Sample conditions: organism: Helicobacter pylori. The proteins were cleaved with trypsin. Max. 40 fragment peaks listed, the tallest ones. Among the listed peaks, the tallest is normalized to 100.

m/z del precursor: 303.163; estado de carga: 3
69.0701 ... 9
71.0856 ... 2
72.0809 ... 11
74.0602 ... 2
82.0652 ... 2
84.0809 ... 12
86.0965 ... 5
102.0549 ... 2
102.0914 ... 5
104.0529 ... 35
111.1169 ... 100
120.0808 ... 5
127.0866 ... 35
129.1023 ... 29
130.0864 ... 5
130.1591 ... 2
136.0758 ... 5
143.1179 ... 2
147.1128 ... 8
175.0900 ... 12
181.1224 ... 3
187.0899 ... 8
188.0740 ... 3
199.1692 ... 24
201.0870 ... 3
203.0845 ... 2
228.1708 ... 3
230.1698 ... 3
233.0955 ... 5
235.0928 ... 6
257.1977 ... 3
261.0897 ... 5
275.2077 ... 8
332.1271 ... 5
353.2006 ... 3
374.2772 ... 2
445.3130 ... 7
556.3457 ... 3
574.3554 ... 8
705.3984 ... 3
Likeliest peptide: AMMEAVKK
Confidence: high
Other candidates: n/a
PTMs: none
Elemental formula: C38H70N10O11S2
Calculated monoisotopic mass: 906.4667 Da
Share of listed intensity explained: 40%
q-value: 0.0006
Protein match: Putative peptidyl-prolyl cis-trans isomerase HP_0175 (HP_0175, P56112)
Protein positions: 108-115
Taxon: Helicobacter pylori
Measured neutral mass: 906.467 Da
Assignments: 147.1128 (y1) | 74.0602 (y1(2+)) | 275.2077 (y2) | 374.2772 (y3) | 445.3130 (y4) | 574.3554 (y5) | 705.3984 (y6) | 353.2006 (y6(2+)) | 203.0845 (b2) | 129.1023 (y1-H2O) | 130.0864 (y1-NH3) | 257.1977 (y2-H2O) | 556.3457 (y5-H2O) | 175.0900 (a2) | 332.1271 (internal MEA) | 72.0809 (V immonium) | 84.0809 (K-NH3 immonium) | 102.0549 (E immonium) | 104.0529 (M immonium)